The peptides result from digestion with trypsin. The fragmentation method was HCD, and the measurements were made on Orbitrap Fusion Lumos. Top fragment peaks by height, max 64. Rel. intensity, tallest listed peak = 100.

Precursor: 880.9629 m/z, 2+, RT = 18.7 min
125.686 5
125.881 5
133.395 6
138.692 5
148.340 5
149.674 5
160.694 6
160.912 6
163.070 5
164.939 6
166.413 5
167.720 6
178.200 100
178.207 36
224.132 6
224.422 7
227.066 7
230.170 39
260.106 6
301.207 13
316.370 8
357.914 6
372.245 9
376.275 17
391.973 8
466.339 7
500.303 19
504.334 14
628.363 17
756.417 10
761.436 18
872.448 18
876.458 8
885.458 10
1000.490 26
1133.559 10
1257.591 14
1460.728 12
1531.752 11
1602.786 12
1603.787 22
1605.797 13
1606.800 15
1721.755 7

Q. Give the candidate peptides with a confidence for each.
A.
#1 [+229.1629]-AAQQQEDQEQK[+229.1629], 0.99

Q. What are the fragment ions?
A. 230.17 cleaved tag | 301.21 b1 | 372.25 b2 | 376.28 y1 | 500.30 b3 | 504.33 y2 | 628.36 b4 | 756.42 b5 | 761.44 y4 | 872.45 p-NH3(2+) | 876.46 y5 | 885.46 b6 | 1000.49 b7 | 1133.56 y7 | 1257.59 b9 | 1460.73 y10

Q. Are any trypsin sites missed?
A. The peptide contains none.

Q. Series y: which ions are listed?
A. y1, y2, y4, y5, y7 and y10.

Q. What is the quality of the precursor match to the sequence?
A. The expected m/z is 880.9626, making the error +0.3 ppm.

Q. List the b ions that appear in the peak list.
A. b1, b2, b3, b4, b5, b6, b7 and b9.